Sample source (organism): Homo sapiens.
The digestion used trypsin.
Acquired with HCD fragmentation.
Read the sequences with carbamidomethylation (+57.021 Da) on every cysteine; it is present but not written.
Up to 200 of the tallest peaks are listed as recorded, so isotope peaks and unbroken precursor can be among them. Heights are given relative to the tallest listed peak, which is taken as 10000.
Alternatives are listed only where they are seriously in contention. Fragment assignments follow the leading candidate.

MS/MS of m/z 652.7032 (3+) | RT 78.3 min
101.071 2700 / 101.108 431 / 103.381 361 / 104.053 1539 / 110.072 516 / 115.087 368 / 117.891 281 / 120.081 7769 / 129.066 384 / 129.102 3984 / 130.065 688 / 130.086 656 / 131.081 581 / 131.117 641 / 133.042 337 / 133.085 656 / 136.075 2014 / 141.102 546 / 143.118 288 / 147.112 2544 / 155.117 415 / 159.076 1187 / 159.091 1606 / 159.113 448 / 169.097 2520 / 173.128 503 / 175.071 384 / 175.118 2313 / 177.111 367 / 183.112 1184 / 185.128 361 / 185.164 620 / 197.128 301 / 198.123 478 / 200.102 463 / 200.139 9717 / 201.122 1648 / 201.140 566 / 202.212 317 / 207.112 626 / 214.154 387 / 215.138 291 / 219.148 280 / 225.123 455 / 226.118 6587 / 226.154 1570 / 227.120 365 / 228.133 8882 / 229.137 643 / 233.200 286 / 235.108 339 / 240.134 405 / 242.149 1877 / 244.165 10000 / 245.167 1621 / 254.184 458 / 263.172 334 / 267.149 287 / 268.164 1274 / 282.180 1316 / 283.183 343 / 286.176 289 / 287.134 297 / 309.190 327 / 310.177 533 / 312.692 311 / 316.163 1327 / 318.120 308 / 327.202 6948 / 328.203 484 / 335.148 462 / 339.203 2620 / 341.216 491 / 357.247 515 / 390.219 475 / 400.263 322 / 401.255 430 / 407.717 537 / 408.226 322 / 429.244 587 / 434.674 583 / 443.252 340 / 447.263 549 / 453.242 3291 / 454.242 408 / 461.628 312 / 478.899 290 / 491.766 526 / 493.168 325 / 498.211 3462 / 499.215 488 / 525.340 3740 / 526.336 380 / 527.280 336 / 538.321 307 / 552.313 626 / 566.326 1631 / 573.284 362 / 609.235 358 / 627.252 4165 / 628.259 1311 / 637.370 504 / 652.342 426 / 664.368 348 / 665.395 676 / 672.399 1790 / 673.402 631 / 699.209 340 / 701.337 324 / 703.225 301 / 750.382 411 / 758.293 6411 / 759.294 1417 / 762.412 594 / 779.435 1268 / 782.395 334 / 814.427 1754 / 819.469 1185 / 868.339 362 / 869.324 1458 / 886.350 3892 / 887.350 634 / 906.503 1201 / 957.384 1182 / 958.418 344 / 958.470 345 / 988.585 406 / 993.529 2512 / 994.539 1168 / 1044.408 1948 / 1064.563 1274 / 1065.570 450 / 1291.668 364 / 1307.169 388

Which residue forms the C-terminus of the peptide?
K, that is, lysine.

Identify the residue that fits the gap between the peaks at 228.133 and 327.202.
For a gap of 99.069, the match is valine (V), with residue mass 99.068.

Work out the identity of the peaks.
imm. Q (101.071), imm. K (101.108), imm. F (120.081), y1-H2O (129.102), y1-NH3 (130.086), AS-CO internal (131.081), PA-CO internal (141.102), y1 (147.112), AS internal (159.076), PA internal (169.097), SS internal (175.071), LA internal (185.128), VP internal (197.128), PQ-CO internal (198.123), a2 (200.139), a2 13C (201.140), SF-CO internal (207.112), QI-CO internal (214.154), PQ internal (226.118), y2-H2O (226.154), PQ internal 13C (227.120), b2 (228.133), b2 13C (229.137), SF internal (235.108), QI internal (242.149), y2 (244.165), y2 13C (245.167), y5++ (263.172), PAI internal (282.180), PAI internal 13C (283.183), b3-H2O (309.190), b3-NH3 (310.177), FPA internal (316.163), b3 (327.202), b3 13C (328.203), PQI internal (339.203), INL internal (341.216), y3 (357.247), FPAI internal (429.244), PQIN internal (453.242), PQIN internal 13C (454.242), y5 (525.340), b5 (552.313), PQINL internal (566.326), b6 (665.395), y6 (672.399), y6 13C (673.402), b7-NH3 (762.412), b7 (779.435), y7 (819.469), y8 (906.503), y9 (993.529), y9 13C (994.539), y10 (1064.563), y10 13C (1065.570)

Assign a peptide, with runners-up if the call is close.
NLVPQINLASSFFPAIPK - 99%

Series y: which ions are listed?
y1, y2, y3, y5, y6, y7, y8, y9 and y10.